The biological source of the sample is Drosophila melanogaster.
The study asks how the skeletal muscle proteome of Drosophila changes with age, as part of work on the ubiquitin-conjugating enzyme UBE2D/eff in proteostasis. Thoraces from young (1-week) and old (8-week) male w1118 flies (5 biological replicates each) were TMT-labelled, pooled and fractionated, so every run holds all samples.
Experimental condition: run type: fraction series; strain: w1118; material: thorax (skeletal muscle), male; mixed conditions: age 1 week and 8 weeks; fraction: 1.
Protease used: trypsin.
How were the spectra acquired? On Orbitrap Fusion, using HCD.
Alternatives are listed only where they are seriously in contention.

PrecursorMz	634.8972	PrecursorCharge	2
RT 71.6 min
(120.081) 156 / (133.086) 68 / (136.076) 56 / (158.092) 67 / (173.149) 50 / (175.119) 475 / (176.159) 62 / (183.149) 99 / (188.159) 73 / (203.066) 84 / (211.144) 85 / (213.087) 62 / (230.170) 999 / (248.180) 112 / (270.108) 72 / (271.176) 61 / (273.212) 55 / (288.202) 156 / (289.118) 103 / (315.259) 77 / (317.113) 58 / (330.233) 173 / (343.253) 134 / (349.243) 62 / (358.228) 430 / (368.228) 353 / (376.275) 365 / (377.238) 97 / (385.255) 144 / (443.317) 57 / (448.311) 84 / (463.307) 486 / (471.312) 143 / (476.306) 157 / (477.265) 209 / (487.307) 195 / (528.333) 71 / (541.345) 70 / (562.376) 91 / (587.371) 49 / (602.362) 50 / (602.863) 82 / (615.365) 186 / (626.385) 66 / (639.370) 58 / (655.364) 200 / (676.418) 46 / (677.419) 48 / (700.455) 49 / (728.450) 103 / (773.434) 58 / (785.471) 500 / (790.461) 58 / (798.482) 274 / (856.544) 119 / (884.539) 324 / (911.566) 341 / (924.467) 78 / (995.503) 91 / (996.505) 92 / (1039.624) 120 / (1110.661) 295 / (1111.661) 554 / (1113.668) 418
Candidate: [+229.1629]-QIGSIGVPLR, near certain, 99%
Modified residues: a TMT 6/10/11-plex tag on the N-terminus
Error: -1.3 ppm
Explained intensity: 49%
Bond coverage: 9 of 9
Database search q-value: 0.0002
Measured neutral mass: 1267.780 Da
Fragment assignments:
158.092: y1-NH3+
175.119: y1+
230.170: intact tag
271.176: y5++
288.202: y2+
330.233: a1+
358.228: b1+
368.228: y3-NH3+
385.255: y3+
443.317: a2+
471.312: b2+
528.333: b3+
541.345: y5+
587.371: a4+
615.365: b4+
626.385: precursor-NH3++
700.455: a5+
728.450: b5+
785.471: b6+
798.482: y8+
856.544: a7+
884.539: b7+
911.566: y9+